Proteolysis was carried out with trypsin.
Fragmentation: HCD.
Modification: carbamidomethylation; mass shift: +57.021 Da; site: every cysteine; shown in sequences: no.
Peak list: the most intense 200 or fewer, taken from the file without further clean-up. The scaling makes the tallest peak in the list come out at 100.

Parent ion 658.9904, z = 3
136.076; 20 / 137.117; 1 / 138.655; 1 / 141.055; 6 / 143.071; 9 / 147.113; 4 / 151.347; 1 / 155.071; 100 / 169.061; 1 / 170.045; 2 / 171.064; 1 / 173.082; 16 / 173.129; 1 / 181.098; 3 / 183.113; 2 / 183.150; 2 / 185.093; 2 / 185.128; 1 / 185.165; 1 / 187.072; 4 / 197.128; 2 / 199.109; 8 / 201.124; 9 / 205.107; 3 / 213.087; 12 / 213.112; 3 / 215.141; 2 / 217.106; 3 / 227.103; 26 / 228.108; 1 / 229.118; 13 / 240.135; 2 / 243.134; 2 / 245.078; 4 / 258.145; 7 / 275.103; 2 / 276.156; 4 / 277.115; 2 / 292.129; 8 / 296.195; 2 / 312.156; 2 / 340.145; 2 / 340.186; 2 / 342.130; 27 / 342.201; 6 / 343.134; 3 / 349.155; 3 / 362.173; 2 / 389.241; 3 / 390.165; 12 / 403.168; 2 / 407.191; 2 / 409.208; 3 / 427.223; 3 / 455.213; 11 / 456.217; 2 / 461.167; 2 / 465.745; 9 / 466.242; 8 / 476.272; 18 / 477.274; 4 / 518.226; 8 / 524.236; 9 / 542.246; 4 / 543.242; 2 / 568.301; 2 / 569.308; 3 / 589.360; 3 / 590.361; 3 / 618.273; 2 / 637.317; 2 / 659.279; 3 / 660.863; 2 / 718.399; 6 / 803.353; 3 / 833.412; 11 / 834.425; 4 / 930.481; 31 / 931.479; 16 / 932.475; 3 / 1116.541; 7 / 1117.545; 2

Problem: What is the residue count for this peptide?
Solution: A total of 17 residues.

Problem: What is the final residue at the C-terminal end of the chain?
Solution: Lysine, symbol K.

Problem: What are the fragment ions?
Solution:
136.076 immonium Y
147.113 y1
201.124 a2
229.118 b2
258.145 y2-18
276.156 y2
340.186 internal LPE
342.130 internal EPD
342.201 b3
343.134 internal EPD+i
389.241 y3
390.165 internal PEY
455.213 internal DLPE
456.217 internal DLPE+i
465.745 y8^2
466.242 y8^2+i
476.272 y4
477.274 y4+i
518.226 internal PEYQ
542.246 internal PDEIS
568.301 b5
589.360 y5
718.399 y6
833.412 y7
930.481 y8
931.479 y8+i
932.475 y8+2i
1116.541 y10
1117.545 y10+i

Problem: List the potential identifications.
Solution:
  IDLPEYQGEPDEISIQ(+0.98)K - very high, 99%